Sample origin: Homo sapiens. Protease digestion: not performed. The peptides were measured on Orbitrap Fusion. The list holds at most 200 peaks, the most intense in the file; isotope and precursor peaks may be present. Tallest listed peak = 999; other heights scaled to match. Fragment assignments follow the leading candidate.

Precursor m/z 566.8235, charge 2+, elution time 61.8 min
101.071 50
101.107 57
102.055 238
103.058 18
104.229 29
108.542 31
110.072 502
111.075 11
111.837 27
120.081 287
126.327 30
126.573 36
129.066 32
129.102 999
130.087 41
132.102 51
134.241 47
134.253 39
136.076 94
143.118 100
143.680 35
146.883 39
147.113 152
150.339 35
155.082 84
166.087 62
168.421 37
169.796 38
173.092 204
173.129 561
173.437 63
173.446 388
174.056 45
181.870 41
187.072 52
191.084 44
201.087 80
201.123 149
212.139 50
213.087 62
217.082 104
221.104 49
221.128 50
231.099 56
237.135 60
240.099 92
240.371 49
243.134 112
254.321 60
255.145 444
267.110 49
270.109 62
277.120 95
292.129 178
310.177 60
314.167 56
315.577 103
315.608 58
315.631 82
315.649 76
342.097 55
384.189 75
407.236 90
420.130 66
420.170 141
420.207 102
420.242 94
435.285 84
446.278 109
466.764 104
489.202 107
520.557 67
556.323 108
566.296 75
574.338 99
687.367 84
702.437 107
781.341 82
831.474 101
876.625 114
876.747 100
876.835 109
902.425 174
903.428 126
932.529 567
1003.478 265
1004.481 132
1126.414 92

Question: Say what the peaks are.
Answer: 147.113 [y(1) +K] | 446.278 [y(3) +WL] | 574.338 [y(4) +Q] | 702.437 [y(5) +K] | 831.474 [y(6) +E] | 932.529 [y(7) +T] | 466.764 [y(7)^2] | 201.123 [b(2) +SL] | 687.367 [b(6)] | 129.102 [y(1)-H2O] | 130.087 [y(1)-NH3] | 556.323 [y(4)-H2O] | 407.236 [y(6)-H2O^2] | 173.129 [a(2)] | 101.071 [immonium Q] | 101.107 [immonium K] | 102.055 [immonium E] | 103.058 [immonium E isotope]

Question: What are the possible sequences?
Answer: SLTEKQWLK (99%)

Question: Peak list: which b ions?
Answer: b2 and b6.

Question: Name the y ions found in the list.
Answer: y1, y3, y4, y5, y6 and y7.

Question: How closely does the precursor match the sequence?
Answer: The mass error is +3.2 ppm, as the calculated m/z is 566.8217.